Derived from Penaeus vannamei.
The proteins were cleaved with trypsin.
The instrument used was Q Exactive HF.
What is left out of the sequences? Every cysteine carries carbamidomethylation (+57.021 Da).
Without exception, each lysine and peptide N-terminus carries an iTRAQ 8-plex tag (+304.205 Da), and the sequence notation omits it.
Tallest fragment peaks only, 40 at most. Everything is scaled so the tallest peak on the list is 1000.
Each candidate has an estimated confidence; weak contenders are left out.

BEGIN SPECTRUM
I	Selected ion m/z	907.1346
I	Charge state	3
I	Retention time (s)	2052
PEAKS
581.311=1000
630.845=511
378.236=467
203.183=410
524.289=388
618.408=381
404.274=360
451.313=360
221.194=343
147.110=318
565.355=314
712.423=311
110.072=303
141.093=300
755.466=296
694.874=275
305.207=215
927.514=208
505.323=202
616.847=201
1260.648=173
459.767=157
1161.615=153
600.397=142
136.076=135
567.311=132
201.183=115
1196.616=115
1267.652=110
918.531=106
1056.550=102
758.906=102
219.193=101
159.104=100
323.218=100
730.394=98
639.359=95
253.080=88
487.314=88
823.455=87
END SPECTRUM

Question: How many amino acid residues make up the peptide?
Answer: 18 residues long.

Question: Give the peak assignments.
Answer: 451.31 [y1 +K], 565.36 [y2 +N], 712.42 [y3 +F], 927.51 [y5 +SQ], 1056.55 [y6 +E], 404.27 [b1 +V], 505.32 [b2 +T], 618.41 [b3 +I], 755.47 [b4 +H], 378.24 [b4++], 918.53 [b5 +Y], 459.77 [b5++], 524.29 [b6++ +E], 1161.62 [b7 +N], 581.31 [b7++], 630.85 [b8++ +V], 694.87 [b9++ +Q], 730.39 [b10++ +A], 758.91 [b11++ +G], 823.46 [y4-NH3], 1196.62 [y8-CH4SO], 1267.65 [y9-CH4SO], 487.31 [b2-H2O], 600.40 [b3-H2O], 110.07 [imm. H], 136.08 [imm. Y]

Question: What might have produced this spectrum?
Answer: VTIHYENVQAGM(+15.99)ESQFNK
Assignment confidence: almost certain
Alternatives: nothing close

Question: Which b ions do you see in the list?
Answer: b1, b2, b3, b4, b5, b6, b7, b8, b9, b10 and b11.

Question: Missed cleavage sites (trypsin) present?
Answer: Missed sites: 0.

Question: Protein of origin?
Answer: Metalloendopeptidase (C7M84_020533, A0A3R7P5D9), residues 169 to 186 (shared; other genes: 1).